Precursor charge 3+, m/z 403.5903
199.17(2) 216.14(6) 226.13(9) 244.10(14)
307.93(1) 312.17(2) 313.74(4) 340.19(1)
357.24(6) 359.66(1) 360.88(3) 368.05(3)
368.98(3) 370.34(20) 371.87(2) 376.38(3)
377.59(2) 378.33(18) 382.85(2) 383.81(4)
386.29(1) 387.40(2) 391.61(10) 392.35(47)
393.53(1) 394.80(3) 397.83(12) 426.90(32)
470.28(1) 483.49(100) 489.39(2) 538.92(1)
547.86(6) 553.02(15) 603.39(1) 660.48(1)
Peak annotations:
m/z 376.38: y1 +K[TMT6plex]
m/z 313.74: y3 2+ +HL
m/z 370.34: y4 2+ +L
m/z 426.90: y5 2+ +L
m/z 483.49: y6 2+ +L
m/z 547.86: y7 2+ +E
m/z 244.10: b2 +NE
m/z 357.24: b3 +L
m/z 360.88: b6 2+ +LLH
m/z 226.13: b2-H2O
m/z 216.14: a2
m/z 397.83: p-H2O 3+
Peptide call: NELLLHLK[TMT6plex]
Estimated probability: 0.99
Not ruled out: -
Explained intensity: 63%; Cleavages seen: 7 of 7; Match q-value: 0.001; Source protein: Ras association domain-containing protein 2 (RASSF2, P50749); Location: 21-28; Species: Homo sapiens; Residues whose order the peaks leave open: none

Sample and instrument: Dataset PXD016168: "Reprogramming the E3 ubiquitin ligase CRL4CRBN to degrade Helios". The sample originates from Homo sapiens. Sample details: run type: fraction series; strain: Jurkat; material: cells; health: T-cell acute lymphoblastic leukemia cell line; time: 4 hours; tmt channels: vehicle (DMSO) x3, ALV1 1 µM, ALV2 1 µM; fraction: 13. The protease used was trypsin. MS2 spectra: CID, acquired on Orbitrap Fusion Lumos. Fragments were measured at unit resolution, so match them within 0.5 m/z.